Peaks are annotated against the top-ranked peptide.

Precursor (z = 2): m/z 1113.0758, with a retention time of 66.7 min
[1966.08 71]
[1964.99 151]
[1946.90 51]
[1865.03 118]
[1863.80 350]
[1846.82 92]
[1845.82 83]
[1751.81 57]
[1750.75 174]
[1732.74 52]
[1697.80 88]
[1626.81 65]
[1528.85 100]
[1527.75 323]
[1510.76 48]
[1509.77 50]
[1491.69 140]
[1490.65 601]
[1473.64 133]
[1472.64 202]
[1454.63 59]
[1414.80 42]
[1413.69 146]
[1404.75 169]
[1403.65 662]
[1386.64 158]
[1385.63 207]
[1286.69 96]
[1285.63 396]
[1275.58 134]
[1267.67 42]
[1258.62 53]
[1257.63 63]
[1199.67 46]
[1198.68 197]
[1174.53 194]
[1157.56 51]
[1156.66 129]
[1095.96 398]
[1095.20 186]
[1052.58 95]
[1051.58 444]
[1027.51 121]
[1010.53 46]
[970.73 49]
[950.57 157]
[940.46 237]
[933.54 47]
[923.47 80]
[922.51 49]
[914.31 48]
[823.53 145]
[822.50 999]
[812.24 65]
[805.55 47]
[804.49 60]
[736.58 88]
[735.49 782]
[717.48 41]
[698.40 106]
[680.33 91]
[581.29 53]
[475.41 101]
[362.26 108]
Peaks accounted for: 362.26 -> y3 +TNK, 475.41 -> y4 +L, 735.49 -> y6 +PY, 822.50 -> y7 +S, 950.57 -> y8 +Q, 1051.58 -> y9 +T, 1198.68 -> y10 +F, 1285.63 -> y11 +S, 1413.69 -> y12 +Q, 1527.75 -> y13 +N, 1626.81 -> y14 +V, 1697.80 -> y15 +A, 914.31 -> y16++ +E, 970.73 -> y17++ +I, 698.40 -> b7, 812.24 -> b8 +N, 940.46 -> b9 +Q, 1027.51 -> b10 +S, 1174.53 -> b11 +F, 1275.58 -> b12 +T, 1403.65 -> b13 +Q, 1490.65 -> b14 +S, 1750.75 -> b16 +PY, 1863.80 -> b17 +L, 1964.99 -> b18 +T, 717.48 -> y6-H2O, 804.49 -> y7-H2O, 933.54 -> y8-NH3, 1267.67 -> y11-H2O, 1509.77 -> y13-H2O, 581.29 -> b6-H2O, 680.33 -> b7-H2O, 922.51 -> b9-H2O, 923.47 -> b9-NH3, 1010.53 -> b10-NH3, 1156.66 -> b11-H2O, 1257.63 -> b12-H2O, 1385.63 -> b13-H2O, 1472.64 -> b14-H2O, 1732.74 -> b16-H2O, 1845.82 -> b17-H2O, 1946.90 -> b18-H2O, 736.58 -> y6 isotope, 823.53 -> y7 isotope, 1052.58 -> y9 isotope, 1199.67 -> y10 isotope, 1286.69 -> y11 isotope, 1404.75 -> b13 isotope, 1414.80 -> y12 isotope, 1473.64 -> b14-H2O isotope, 1491.69 -> b14 isotope, 1528.85 -> y13 isotope, 1751.81 -> b16 isotope, 1846.82 -> b17-H2O isotope, 1966.08 -> b18 isotope
Sequence: TLAIEAVNQSFTQSPYLTNK
Certainty: 0.99
Formula: C99H157N25O33
Precursor error: -0.2 ppm
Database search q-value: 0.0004
Residues the ladder does not order: T1-A3, P15-Y16, N19-K20

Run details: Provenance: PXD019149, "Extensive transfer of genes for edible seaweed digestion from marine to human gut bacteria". The sample was taken from Bacteroides thetaiotaomicron. Recorded for this sample: strain: 3731. The peptides come from proteins digested with trypsin. Run on LTQ Orbitrap Classic, fragmented with CID. The fragment scans are low resolution (about ±0.5 m/z).